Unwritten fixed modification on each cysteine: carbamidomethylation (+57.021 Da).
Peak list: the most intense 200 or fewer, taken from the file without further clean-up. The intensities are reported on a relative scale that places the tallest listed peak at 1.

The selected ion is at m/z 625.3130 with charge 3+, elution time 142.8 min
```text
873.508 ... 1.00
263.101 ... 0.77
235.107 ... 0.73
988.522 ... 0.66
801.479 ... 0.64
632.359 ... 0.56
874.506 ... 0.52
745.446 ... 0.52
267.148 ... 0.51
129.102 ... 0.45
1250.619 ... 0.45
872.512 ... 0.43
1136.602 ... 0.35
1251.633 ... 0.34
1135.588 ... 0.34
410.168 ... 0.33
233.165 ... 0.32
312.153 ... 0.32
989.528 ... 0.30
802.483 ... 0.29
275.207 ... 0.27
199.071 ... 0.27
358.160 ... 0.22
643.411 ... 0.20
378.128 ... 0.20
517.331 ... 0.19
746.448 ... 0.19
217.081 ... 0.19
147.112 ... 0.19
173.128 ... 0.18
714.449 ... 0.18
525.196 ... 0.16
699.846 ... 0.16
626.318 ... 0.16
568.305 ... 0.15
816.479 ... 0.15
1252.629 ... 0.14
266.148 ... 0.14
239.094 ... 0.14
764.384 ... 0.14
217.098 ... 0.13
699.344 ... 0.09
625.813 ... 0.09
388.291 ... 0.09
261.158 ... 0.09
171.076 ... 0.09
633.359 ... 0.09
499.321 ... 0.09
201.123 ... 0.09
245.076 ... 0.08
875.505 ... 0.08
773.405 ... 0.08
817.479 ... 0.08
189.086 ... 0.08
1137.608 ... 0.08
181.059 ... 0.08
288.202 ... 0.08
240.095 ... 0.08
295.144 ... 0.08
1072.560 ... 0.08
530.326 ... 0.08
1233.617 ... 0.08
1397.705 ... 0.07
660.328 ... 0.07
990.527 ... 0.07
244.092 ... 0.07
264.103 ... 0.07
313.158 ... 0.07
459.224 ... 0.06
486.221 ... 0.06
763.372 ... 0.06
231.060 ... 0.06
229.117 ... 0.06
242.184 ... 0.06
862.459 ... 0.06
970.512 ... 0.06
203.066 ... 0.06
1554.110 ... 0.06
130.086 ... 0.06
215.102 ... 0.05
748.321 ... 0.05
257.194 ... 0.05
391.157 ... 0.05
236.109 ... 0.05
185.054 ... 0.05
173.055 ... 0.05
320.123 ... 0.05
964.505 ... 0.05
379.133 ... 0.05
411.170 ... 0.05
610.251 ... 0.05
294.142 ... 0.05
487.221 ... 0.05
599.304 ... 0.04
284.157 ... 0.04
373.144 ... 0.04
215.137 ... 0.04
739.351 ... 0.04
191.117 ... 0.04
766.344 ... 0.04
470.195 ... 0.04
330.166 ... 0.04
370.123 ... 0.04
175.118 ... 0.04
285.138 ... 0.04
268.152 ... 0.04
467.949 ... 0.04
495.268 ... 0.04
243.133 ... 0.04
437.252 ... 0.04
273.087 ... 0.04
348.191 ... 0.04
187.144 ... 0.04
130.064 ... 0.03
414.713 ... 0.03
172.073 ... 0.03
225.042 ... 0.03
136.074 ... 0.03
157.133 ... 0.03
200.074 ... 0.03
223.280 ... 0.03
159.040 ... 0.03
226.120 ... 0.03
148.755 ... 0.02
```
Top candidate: ESLFFDFDGAIDELKK [99%]
Elemental formula: C87H128N18O28
Theoretical neutral mass: 1872.9145 Da
Bond coverage: 14 of 15
Source protein: VWFA domain-containing protein (MEDL_41568, A0A8S3T3Z8)
Position in protein: 695-710
Taxon: Mytilus edulis
Ion assignments: y8 873.508, internal-FD 263.101, internal-FD-CO 235.107, y9 988.522, y5 632.359, y8 M+1 874.506, y6 745.446, internal-FF-CO 267.148, y1-H2O 129.102, y11 1250.619, y10 M+1 1136.602, y10 1135.588, internal-FFD 410.168, internal-LF-CO 233.165, b3-H2O 312.153, y9 M+1 989.528, y2 275.207, b2-H2O 199.071, internal-IDE 358.160, internal-DFD 378.128, y4 517.331, y6 M+1 746.448, b2 217.081, y1 147.112, internal-SL-CO 173.128, internal-FDFD 525.196, y10^2+ 568.305, y7 816.479, y13-NH3^2+ 764.384, y12^2+ 699.344, y3 388.291, internal-LF 261.158, y5 M+1 633.359, y4-H2O 499.321, internal-SL 201.123, internal-DE 245.076, y8 M+2 875.505, y7 M+1 817.479, a2 189.086, y10 M+2 1137.608, internal-FF 295.144, y11-NH3 1233.617, y12 1397.705, y9 M+2 990.527, internal-DGA 244.092, internal-FD M+1 264.103, b3-H2O M+1 313.158, b4-H2O 459.224, internal-ID 229.117, internal-LK 242.184, y9-H2O 970.512, y1-NH3 130.086, y2-H2O 257.194, internal-FDGA 391.157, internal-FD-CO M+1 236.109, internal-DG 173.055, internal-FDG 320.123, internal-DFD M+1 379.133, internal-FFD M+1 411.170, internal-EL-CO 215.137, b3 330.166, internal-FF-CO M+1 268.152, internal-EL 243.133, y8^2+ 437.252, internal-SLF 348.191, b2-H2O M+1 200.074

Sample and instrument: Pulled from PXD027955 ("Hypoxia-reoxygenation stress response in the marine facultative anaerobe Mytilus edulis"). Organism of origin: Mytilus edulis. Experimental condition: material: digestive gland mitochondria; extract: phosphoprotein enrichment; treatment: hypoxia-reoxygenation (10 min anoxia, 15 min reoxygenation). The protease here was trypsin. Acquisition instrument: Q Exactive.